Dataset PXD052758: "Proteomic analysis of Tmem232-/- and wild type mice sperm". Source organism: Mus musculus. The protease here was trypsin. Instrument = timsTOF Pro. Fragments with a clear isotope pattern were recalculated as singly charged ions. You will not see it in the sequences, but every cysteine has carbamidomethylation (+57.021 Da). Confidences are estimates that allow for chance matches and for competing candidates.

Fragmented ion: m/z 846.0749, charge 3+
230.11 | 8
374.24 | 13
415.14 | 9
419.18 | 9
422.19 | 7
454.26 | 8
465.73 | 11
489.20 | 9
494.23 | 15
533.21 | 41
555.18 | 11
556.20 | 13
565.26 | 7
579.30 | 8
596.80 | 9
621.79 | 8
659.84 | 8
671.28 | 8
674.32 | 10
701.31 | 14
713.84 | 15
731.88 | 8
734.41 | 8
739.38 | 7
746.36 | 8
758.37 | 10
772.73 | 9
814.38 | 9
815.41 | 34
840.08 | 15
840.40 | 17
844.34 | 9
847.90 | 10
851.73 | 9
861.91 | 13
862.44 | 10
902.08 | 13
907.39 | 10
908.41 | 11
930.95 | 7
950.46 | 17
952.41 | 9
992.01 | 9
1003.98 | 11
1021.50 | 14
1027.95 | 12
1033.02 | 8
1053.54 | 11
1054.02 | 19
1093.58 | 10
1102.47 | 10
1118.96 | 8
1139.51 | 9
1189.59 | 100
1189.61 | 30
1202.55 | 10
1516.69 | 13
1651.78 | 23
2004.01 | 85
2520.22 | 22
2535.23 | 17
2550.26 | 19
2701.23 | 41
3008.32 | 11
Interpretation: no confident match